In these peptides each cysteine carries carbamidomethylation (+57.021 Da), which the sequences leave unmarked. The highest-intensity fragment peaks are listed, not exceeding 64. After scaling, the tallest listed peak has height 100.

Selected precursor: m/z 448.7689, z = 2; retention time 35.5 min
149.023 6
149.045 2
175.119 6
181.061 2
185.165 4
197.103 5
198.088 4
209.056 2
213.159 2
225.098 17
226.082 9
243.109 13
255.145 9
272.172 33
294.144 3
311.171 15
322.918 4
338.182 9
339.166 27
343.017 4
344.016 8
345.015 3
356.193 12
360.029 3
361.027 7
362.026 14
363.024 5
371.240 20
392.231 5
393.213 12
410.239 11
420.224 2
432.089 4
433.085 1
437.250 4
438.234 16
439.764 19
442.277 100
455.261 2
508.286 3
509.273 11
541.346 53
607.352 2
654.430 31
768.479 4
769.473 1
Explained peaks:
* 175.12 = y1 +R
* 272.17 = y2 +P
* 371.24 = y3 +V
* 442.28 = y4 +A
* 541.35 = y5 +V
* 654.43 = y6 +L
* 768.48 = y7 +N
* 243.11 = b2 +QN
* 356.19 = b3 +L
* 455.26 = b4 +V
* 255.15 = y2-NH3
* 225.10 = b2-H2O
* 226.08 = b2-NH3
* 338.18 = b3-H2O
* 339.17 = b3-NH3
* 437.25 = b4-H2O
* 438.23 = b4-NH3
* 508.29 = b5-H2O
* 509.27 = b5-NH3
* 607.35 = b6-H2O
* 439.76 = p-H2O++
* 185.17 = int. LV-CO
* 213.16 = int. LV
Peptide matches:
1. QNLVAVPR | 99%
Mods: none | Elemental formula: C39H69N13O11 | Intensity explained: 77% | Bonds covered: 7 of 7 | Protein's organism: Homo sapiens | Observed mass: 895.523 Da | Order taken from the database: none

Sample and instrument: The sample was prepared from Homo sapiens. Note that fragmentation was by HCD.